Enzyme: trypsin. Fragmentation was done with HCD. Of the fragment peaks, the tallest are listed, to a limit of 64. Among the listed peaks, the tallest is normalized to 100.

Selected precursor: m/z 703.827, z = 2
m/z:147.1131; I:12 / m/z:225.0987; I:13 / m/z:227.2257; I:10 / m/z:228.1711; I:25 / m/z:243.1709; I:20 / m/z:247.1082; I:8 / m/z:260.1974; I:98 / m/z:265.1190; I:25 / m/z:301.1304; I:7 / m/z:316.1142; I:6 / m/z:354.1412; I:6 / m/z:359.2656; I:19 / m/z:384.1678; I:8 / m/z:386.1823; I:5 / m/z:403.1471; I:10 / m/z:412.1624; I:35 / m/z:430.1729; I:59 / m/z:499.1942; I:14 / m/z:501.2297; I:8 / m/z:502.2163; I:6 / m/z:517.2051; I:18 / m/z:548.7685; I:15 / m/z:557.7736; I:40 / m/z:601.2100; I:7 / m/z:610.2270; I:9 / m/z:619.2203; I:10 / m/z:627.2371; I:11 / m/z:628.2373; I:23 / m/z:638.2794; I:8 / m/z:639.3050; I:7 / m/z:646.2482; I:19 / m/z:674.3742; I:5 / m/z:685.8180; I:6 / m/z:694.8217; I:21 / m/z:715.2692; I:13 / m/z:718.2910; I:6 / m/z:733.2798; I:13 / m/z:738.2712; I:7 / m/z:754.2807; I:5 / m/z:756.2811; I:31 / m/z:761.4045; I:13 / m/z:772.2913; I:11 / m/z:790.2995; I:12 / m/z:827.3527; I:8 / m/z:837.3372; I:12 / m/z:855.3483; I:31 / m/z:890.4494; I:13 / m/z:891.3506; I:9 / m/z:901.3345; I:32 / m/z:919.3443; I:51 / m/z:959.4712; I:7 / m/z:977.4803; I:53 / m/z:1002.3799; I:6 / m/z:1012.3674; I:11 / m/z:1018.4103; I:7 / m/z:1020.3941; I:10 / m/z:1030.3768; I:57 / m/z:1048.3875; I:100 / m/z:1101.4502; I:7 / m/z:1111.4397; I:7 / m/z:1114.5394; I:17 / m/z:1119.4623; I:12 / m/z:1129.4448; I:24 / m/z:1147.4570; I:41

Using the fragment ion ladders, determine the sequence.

Precursor m/z 703.827, charge 2+, neutral mass 1405.639 Da.

y-ion ladder, read starting at the C-terminus, from H2O plus a proton (19.018):
y2 260.1974: +241.1796 = a gap consistent with K + L/I
y3 359.2656: +99.0682 = V
y 674.3742: +315.1086 = a gap consistent with E + W
y 761.4045: +87.0303 = S
y 890.4494: +129.0449 = E
y 977.4803: +87.0309 = S
y 1114.5394: +137.0591 = H
Gap between the last y ion and the whole peptide (MH+): 292.11 = a gap consistent with E + Y

b-ion ladder, read starting at the N-terminus, from a single proton (1.007):
b 430.1729: +429.1656 = a gap, not read here
b 517.2051: +87.0322 = S
b 646.2482: +129.0431 = E
b 733.2798: +87.0316 = S
b 790.2995: +57.0197 = G
b 919.3443: +129.0448 = E
b 1048.3875: +129.0432 = E
b 1147.4570: +99.0695 = V
Taking water and the last b ion from MH+ leaves 241.18 = a gap consistent with K + L/I

Sequence with mass gaps: <gap 292.11>HSESGEEV<gap 241.1796>.

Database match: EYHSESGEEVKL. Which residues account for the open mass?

292.11 = EY (calculated 292.106)
241.1796 = KL (calculated 241.179)
The whole peptide comes to 1405.636 Da, against 1405.639 measured.

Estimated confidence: confident
Ion assignments:
mz,ion
1048.3875,b9
260.1974,y2
430.1729,b3
1030.3768,b9-H2O
977.4803,y9
919.3443,b8
1147.4570,b10
557.7736,y10^2
412.1624,b3-H2O
901.3345,b8-H2O
228.1711,internal VK
265.1190,a2
1129.4448,b10-H2O
628.2373,b5-H2O
694.8217,prec-H2O^2
243.1709,y2-NH3
359.2656,y3
646.2482,b5
517.2051,b4
1114.5394,y10
548.7685,y10-H2O^2
499.1942,b4-H2O
225.0987,internal HS
715.2692,b6-H2O
761.4045,y7
733.2798,b6
890.4494,y8
790.2995,b7
1119.4623,a10
772.2913,b7-H2O
1020.3941,a9
403.1471,internal ESGE
891.3506,a8
638.2794,b11^2
301.1304,internal YH
639.3050,y11^2
959.4712,y9-H2O
316.1142,internal GEE
354.1412,internal HSE
674.3742,y6